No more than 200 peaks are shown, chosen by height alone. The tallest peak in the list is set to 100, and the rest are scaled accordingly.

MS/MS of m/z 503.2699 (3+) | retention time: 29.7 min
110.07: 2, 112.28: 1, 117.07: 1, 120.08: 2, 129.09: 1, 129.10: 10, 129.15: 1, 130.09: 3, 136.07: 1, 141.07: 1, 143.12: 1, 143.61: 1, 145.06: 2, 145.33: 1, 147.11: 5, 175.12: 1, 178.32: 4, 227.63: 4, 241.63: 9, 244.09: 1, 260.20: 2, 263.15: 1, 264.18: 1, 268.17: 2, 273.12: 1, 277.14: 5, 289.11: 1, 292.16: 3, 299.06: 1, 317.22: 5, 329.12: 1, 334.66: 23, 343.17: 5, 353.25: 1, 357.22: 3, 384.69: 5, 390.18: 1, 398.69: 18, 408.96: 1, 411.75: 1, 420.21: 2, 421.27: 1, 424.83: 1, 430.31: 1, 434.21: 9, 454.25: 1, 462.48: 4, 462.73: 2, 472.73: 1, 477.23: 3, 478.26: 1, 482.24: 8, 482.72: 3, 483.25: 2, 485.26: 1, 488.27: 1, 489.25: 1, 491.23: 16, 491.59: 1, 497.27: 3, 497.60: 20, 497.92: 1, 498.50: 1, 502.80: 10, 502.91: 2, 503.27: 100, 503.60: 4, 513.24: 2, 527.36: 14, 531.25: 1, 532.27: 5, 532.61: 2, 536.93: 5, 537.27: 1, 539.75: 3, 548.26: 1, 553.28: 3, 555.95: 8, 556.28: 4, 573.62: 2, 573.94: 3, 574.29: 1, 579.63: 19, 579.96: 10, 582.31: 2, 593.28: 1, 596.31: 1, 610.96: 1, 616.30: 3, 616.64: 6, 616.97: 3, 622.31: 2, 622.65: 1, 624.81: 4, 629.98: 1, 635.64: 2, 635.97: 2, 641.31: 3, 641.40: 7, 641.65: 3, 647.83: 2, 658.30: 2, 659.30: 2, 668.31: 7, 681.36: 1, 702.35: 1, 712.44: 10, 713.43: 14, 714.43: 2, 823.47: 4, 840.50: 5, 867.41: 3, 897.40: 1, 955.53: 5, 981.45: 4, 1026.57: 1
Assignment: SRTHADQANPLGLK
How sure: confident, 99%
Not ruled out: n/a
Molecular formula: C63H106N22O21; Calculated monoisotopic mass: 1506.7903 Da; Mass error: -1.6 ppm; Share of listed intensity explained: 64%; Bond coverage: 11 of 13; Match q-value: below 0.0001; Source protein: JmjC domain-containing protein (FGENESH: predicted gene_5.504, A0A0K3CDV1); Protein positions: 34-47; Order not shown by the fragments: S1-T3
Assignments:
147.11: y1
260.20: y2
317.22: y3
430.31: y4
527.36: y5
264.18: y5^2+
641.40: y6
712.44: y7
840.50: y8
955.53: y9
478.26: y9^2+
1026.57: y10
582.31: y11^2+
482.24: b4
241.63: b4^2+
553.28: b5
277.14: b5^2+
668.31: b6
334.66: b6^2+
398.69: b7^2+
867.41: b8
434.21: b8^2+
981.45: b9
491.23: b9^2+
539.75: b10^2+
596.31: b11^2+
624.81: b12^2+
681.36: b13^2+
129.10: y1-H2O
130.09: y1-NH3
823.47: y8-NH3
390.18: b7-NH3^2+
482.72: b9-NH3^2+
531.25: b10-NH3^2+
616.30: b12-NH3^2+
454.25: a4
497.27: prec-H2O^3+
497.60: prec-NH3^3+
503.27: prec^3+
244.09: internal DQ
268.17: internal PLG
110.07: immonium H
483.25: b4 13C
503.60: prec^3+ 13C

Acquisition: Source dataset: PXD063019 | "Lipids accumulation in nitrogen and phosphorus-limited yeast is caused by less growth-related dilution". Organisms in this study: Yarrowia lipolytica and Rhodotorula toruloides. Recorded for this sample: strain: IFO0880; material: cells; method: label-free data-dependent acquisition, Orbitrap Fusion Lumos. Digestion: trypsin. Which fragmentation method? HCD.